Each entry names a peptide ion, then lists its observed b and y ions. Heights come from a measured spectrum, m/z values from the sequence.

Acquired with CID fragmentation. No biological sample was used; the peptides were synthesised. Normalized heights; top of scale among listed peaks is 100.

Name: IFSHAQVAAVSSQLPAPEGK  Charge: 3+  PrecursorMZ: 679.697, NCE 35
204.134 2 y2
427.730 2 b8 2+
430.230 23 y4
463.248 3 b9 2+
501.267 2 y5
507.267 3 y10 2+
512.782 12 b10 2+
556.288 8 b5
598.320 76 y6
599.814 17 b12 2+
663.844 21 b13 2+
711.404 31 y7
720.386 100 b14 2+
768.912 3 b15 2+
776.920 1 y16 2+
783.415 1 b7
804.431 48 b16 2+
839.462 8 y8
852.957 3 b17 2+
854.452 1 b8
917.478 26 b18 2+
925.489 4 b9
926.494 5 y9
945.989 1 b19 2+
1013.526 6 y10
1024.557 5 b10
1326.680 1 b13

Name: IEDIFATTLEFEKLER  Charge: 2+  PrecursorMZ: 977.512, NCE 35
304.162 1 y2
358.161 19 b3
417.246 7 y3
471.245 3 b4
532.293 2 y8 2+
545.341 17 y4
582.817 4 y9 2+
618.313 6 b5
633.340 4 y10 2+
668.859 7 y11 2+
674.383 17 y5
689.350 8 b6
742.393 41 y12 2+
769.393 2 b13 2+
790.398 2 b7
798.935 42 y13 2+
821.452 47 y6
856.449 40 y14 2+
890.456 5 b15 2+
891.446 10 b8
920.970 23 y15 2+
950.494 79 y7
1004.530 7 b9
1063.578 55 y8
1133.573 7 b10
1164.626 78 y9
1265.674 100 y10
1280.641 4 b11
1336.711 93 y11
1409.683 5 b12
1483.779 69 y12
1537.778 2 b13
1596.863 2 y13
1650.863 6 b14
1711.890 4 y14
1779.905 13 b15

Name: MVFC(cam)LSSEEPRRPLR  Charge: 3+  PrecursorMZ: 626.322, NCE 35
231.116 4 b2
378.185 2 b3
397.759 10 y6 2+
462.280 4 y7 2+
526.802 2 y8 2+
541.357 1 y4
570.318 4 y9 2+
613.834 11 y10 2+
670.376 11 y11 2+
746.855 2 b12 2+
750.391 15 y12 2+
794.511 3 y6
795.382 2 b13 2+
823.925 100 y13 2+
825.363 14 b7
851.924 1 b14 2+
873.459 12 y14 2+

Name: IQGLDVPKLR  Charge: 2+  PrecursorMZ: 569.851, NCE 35
175.119 3 y1
242.150 18 b2
288.203 3 y2
299.171 14 b3
364.227 2 y6 2+
412.255 5 b4
416.298 3 y3
420.769 2 y7 2+
426.253 1 b8 2+
449.279 40 y8 2+
482.795 3 b9 2+
513.351 81 y4
527.282 21 b5
612.419 45 y5
626.351 8 b6
723.404 2 b7
727.446 41 y6
840.530 9 y7
897.552 100 y8
964.583 5 b9
1025.610 2 y9

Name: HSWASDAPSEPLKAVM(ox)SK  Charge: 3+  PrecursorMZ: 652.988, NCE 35
225.098 11 b2
234.145 4 y2
340.194 2 y6 2+
381.180 4 y3
411.178 5 b3
445.262 32 y8 2+
480.249 4 y4
482.215 4 b4
509.784 2 y9 2+
551.286 10 y5
553.300 2 y10 2+
569.247 4 b5
601.826 19 y11 2+
637.345 100 y12 2+
639.791 2 b12 2+
679.381 7 y6
684.274 19 b6
694.858 5 y13 2+
738.374 22 y14 2+
739.357 5 b14 2+
755.311 14 b7
773.893 31 y15 2+
788.891 2 b15 2+
792.465 3 y7
862.409 2 b16 2+
866.932 74 y16 2+
889.518 21 y8
905.925 3 b17 2+
910.448 49 y17 2+
939.396 2 b9
1018.560 2 y9
1068.438 9 b10
1105.592 2 y10
1202.645 6 y11
1273.682 1 y12
1278.575 2 b12

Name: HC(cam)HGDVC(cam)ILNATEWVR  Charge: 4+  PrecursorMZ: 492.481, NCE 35
175.119 3 y1
218.082 2 b3 2+
230.637 3 y3 2+
246.592 5 b4 2+
274.187 8 y2
295.158 3 y4 2+
298.097 3 b2
304.106 15 b5 2+
327.134 5 b8 3+
345.682 17 y5 2+
353.640 14 b6 2+
364.829 29 b9 3+
381.201 6 y6 2+
402.843 18 b10 3+
426.522 68 b11 3+
433.655 32 b7 2+
438.222 14 y7 2+
460.267 100 y3
503.219 5 b13 3+
546.739 37 b9 2+
565.245 3 b14 3+
589.309 43 y4
598.268 12 b15 3+
603.761 35 b10 2+
607.204 6 b5
610.619 3 y15 3+
631.322 3 y10 2+
639.279 40 b11 2+
680.856 17 y11 2+
689.803 5 b12 2+
690.357 29 y5
706.273 3 b6
754.324 8 b13 2+
761.394 8 y6
847.364 3 b14 2+
866.303 2 b7
875.437 12 y7

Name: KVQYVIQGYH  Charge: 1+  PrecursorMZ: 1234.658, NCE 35
356.229 2 b3
376.162 7 y3
504.220 26 y4
519.293 10 b4
617.304 45 y5
618.361 77 b5
716.373 18 y6
731.445 59 b6
859.504 49 b7
879.436 22 y7
916.525 32 b8
1007.495 5 y8
1079.588 100 b9
1106.563 18 y9

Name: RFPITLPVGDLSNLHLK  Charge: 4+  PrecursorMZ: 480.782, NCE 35
304.177 2 b2
308.184 3 b5 2+
356.211 39 y6 2+
364.726 11 b6 2+
365.877 6 y10 3+
398.228 75 y11 3+
412.753 1 y7 2+
413.253 2 b7 2+
435.922 10 y12 3+
462.787 3 b8 2+
470.267 3 y8 2+
498.777 4 y9 2+
514.314 4 b4
539.651 1 y15 3+
548.811 3 b10 2+
596.838 100 y11 2+
615.361 16 b5
653.380 9 y12 2+
703.904 14 y13 2+
728.445 15 b6

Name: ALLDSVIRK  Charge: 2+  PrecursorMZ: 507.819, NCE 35
185.128 20 b2
298.213 7 b3
301.703 8 y5 2+
303.214 8 y2
359.216 5 y6 2+
413.239 16 b4
416.298 100 y3
434.766 2 b8 2+
472.300 20 y8 2+
500.271 1 b5
515.366 10 y4
599.340 3 b6
602.398 59 y5
717.425 61 y6
830.509 45 y7
868.525 11 b8